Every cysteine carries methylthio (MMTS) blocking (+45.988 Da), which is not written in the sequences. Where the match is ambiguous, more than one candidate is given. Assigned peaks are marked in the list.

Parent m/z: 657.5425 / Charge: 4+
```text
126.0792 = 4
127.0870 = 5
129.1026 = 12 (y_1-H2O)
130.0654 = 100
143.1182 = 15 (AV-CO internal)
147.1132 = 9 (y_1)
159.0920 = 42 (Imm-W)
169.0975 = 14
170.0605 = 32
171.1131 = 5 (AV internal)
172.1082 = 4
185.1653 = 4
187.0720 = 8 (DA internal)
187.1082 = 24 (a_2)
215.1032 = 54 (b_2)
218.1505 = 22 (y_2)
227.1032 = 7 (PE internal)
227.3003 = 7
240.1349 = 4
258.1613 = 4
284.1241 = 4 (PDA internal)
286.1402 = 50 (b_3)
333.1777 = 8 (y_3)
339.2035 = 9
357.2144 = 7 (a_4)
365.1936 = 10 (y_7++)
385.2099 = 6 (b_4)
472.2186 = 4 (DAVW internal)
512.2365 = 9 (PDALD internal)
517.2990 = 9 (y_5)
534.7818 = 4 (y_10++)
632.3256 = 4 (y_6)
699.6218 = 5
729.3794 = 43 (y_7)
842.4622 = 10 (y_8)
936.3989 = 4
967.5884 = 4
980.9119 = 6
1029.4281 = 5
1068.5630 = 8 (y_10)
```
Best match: VDAVWPGWGHASENPELPDALDAK with an iron(III) ion in place of three protons (+52.911 Da); the site is not settled
Estimated confidence: 0.40
Precursor neutral mass: 2626.141 Da

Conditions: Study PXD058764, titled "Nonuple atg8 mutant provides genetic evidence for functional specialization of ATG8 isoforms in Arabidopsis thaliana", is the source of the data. Organism: Arabidopsis thaliana. Protease used: trypsin. Recorded with HCD fragmentation (instrument: Orbitrap Exploris 480).